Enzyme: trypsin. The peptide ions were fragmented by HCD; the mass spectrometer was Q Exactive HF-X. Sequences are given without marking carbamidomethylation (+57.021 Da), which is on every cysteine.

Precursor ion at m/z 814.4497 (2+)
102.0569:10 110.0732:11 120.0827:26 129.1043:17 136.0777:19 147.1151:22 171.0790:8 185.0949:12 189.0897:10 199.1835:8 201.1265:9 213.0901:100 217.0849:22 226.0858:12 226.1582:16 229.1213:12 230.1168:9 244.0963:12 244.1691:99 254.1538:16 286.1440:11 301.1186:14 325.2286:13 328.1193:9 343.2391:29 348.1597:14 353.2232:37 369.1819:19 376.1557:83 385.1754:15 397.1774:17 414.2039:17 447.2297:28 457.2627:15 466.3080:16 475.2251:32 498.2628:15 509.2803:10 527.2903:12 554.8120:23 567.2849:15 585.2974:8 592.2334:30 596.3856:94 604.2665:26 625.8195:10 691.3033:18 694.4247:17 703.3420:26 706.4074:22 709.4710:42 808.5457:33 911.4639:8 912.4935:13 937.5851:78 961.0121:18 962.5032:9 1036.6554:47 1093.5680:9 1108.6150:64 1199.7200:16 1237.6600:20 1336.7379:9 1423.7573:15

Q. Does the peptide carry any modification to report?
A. Nope.

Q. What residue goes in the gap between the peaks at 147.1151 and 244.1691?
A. The match is proline (P): gap 97.0540, residue mass 97.0528.

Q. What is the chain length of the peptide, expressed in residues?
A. 15 residues long.

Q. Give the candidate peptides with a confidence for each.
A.
- TDPDYVEVLPGVVPK: 0.90

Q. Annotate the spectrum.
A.
  147.12 y1
  244.17 y2
  343.24 y3
  596.39 y6
  709.47 y7
  808.55 y8
  937.59 y9
  1036.66 y10
  1199.72 y11
  706.41 y13++
  217.08 b2
  592.23 b5
  691.30 b6
  129.10 y1-H2O
  226.16 y2-H2O
  325.23 y3-H2O
  189.09 a2
  286.14 a3
  254.15 PGV internal
  328.12 DPD internal
  353.22 PGVV internal
  376.16 PDY internal
  475.23 PDYV internal
  604.27 PDYVE internal
  703.34 PDYVEV internal
  102.06 immonium E
  136.08 immonium Y

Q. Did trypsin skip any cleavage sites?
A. The peptide contains none.

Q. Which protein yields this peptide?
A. Glycerol uptake operon antiterminator regulatory protein (glpP, A0A2X0QNC3, Brochothrix thermosphacta), residues 121 to 135; it is shared, with other genes numbering 1.

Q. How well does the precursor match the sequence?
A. The calculated value is m/z 814.4325, and the resulting error is +21.1 ppm.

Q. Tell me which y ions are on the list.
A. y1, y2, y3, y6, y7, y8, y9, y10, y11 and y13.